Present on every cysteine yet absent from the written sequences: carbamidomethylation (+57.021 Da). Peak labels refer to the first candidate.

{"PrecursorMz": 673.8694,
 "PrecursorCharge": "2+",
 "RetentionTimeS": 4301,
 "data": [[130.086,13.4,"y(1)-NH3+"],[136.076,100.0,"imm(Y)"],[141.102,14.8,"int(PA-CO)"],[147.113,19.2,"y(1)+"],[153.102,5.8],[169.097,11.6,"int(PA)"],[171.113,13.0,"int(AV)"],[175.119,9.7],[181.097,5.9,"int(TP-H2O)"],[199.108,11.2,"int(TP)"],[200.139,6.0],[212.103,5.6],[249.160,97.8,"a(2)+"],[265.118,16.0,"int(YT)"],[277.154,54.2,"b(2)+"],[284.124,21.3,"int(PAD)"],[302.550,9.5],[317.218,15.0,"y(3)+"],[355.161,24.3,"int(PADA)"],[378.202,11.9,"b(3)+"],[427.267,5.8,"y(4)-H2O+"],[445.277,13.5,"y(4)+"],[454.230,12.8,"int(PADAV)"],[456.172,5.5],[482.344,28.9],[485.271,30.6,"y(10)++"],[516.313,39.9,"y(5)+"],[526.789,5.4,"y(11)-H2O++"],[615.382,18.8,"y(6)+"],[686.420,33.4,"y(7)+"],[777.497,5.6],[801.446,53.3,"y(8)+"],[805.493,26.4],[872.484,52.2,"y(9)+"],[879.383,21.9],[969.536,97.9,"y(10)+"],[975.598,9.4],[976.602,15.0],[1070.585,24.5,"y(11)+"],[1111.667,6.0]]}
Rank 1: LYTPADAVAQGLK - 0.99
Modifications: none; Formula: C61H99N15O19; Calculated mass: 1345.7242 Da; Explained intensity: 84%; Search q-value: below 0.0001; Protein match: Uncharacterized protein (KK1_035679, A0A151RK16); Neutral mass: 1345.724 Da; Residues whose order the peaks leave open: L1-Y2, G11-L12

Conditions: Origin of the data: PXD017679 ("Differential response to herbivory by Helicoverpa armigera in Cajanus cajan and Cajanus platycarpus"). The sample derives from Cajanus cajan. Conditions of this sample: material: leaf. The proteins had been digested by trypsin. MS used: Q Exactive HF.